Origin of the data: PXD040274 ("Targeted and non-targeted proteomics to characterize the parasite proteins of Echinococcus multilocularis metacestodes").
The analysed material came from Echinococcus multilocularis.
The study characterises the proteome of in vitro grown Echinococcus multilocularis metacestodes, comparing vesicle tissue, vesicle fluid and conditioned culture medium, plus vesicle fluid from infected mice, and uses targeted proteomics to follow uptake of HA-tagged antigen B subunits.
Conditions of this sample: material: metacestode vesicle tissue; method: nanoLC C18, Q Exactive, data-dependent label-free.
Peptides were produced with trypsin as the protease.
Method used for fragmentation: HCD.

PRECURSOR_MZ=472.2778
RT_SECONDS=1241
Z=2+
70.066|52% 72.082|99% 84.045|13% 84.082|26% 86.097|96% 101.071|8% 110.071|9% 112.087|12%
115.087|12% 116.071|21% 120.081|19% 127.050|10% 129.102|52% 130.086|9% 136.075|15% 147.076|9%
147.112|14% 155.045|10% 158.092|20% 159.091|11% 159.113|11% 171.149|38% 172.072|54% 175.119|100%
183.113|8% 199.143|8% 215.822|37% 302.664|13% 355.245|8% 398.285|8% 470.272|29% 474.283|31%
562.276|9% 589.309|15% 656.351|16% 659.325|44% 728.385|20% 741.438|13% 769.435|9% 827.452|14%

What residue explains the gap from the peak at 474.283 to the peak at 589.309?
Here the gap is 115.026, a match for aspartate (D) with its residue mass of 115.027.

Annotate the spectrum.
175.12  y1 +R
474.28  y3 +WI
589.31  y4 +D
199.14  b2 +VV
355.25  b3 +R
470.27  b4 +D
656.35  b5 +W
769.44  b6 +I
158.09  y1-NH3
728.39  y5-NH3
827.45  y6-NH3
171.15  a2
741.44  a6
72.08  V immonium
86.10  L/I immonium
112.09  R-NH3 immonium
159.09  W immonium

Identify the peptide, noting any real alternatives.
VVRDWIR, probability 99%

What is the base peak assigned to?
The annotation at m/z 175.119 is y1, which stands for the last residue (R), charge 1+.

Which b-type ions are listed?
b2, b3, b4, b5 and b6.